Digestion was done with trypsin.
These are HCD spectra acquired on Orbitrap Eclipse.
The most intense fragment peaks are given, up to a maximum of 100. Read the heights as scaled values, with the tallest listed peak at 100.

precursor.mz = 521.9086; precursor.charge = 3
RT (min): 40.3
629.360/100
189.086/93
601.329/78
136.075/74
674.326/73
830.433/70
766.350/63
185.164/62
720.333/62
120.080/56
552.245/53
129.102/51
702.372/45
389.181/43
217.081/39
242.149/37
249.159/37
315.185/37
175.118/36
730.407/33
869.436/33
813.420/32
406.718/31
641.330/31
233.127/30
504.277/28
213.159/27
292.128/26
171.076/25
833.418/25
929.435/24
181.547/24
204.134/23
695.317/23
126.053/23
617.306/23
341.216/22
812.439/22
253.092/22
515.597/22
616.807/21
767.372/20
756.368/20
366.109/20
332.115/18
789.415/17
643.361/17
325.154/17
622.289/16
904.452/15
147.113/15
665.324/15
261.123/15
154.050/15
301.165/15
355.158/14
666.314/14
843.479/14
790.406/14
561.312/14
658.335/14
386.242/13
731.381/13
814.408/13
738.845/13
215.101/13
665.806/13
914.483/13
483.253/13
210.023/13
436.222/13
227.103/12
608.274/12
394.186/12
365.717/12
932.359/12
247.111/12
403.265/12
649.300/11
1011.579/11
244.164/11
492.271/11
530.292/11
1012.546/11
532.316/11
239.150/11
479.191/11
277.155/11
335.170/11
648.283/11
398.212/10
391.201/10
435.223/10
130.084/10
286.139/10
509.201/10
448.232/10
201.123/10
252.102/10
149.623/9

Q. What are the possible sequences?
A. SEDCFILDHGKDGK
ID confidence: secure

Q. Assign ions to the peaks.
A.
189.086  a2
674.326  y12²⁺
120.080  immonium F
129.102  y1-H2O
217.081  b2
869.436  y8
641.330  y6
504.277  y5
204.134  y2
617.306  y11²⁺+i
616.807  y11²⁺
756.368  y7
366.109  int DCF
332.115  b3
147.113  y1
665.324  y12-H2O²⁺
738.845  y13²⁺
665.806  y12-NH3²⁺
483.253  y9-NH3²⁺
435.223  y8²⁺
130.084  y1-NH3

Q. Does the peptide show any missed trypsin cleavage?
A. 1, C-terminal to K11.

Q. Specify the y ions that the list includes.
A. y1, y2, y5, y6, y7, y8, y11, y12 and y13.

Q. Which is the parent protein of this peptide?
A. Gelsolin (GSN, P06396), residues 328 to 341 (shared; other genes: 1).

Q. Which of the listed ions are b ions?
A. b2 and b3.